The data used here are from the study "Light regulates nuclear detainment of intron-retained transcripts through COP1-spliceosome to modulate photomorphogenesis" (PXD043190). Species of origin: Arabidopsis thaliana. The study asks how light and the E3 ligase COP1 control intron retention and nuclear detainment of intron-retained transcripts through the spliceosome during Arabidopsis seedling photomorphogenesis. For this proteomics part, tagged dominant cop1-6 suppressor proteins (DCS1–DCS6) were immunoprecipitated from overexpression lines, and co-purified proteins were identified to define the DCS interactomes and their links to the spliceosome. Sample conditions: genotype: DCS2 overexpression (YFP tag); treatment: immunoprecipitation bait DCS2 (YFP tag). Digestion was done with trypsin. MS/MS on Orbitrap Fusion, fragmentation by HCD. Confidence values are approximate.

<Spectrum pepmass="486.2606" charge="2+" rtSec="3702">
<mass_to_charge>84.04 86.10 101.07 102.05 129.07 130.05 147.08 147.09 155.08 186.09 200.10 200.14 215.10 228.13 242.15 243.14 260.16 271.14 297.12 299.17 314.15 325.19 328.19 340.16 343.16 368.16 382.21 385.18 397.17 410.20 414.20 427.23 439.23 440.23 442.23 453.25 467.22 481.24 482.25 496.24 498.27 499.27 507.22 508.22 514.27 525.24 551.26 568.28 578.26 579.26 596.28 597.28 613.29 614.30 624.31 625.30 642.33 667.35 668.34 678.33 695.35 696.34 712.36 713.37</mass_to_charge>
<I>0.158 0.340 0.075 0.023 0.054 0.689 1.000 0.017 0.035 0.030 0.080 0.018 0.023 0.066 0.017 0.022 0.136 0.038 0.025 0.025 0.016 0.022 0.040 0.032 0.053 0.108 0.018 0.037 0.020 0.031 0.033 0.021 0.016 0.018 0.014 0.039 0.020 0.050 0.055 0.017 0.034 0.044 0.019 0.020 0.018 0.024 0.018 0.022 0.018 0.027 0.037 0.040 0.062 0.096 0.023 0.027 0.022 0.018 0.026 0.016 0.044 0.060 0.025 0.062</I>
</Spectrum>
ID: AGAANLDVIQ
Conf.: 0.99
Competing matches: n/a
PTMs: none
Theoretical neutral mass: 970.5084 Da
Error: -1.8 ppm
Share of listed intensity explained: 74%
Backbone bonds with an ion: 8 of 9
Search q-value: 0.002
Termini: one end was not made by the enzyme
Peaks accounted for:
147.08: y1
260.16: y2
129.07: b2
200.10: b3
271.14: b4
385.18: b5
498.27: b6
613.29: b7
712.36: b8
130.05: y1-NH3
242.15: y2-H2O
368.16: b5-NH3
481.24: b6-NH3
101.07: a2
186.09: int AN
200.14: int NL-CO
215.10: int DV
228.13: int NL
299.17: int ANL
314.15: int GAAN
328.19: int LDV
343.16: int NLD
414.20: int ANLD
442.23: int NLDV
84.04: imm Q-NH3
86.10: imm L/I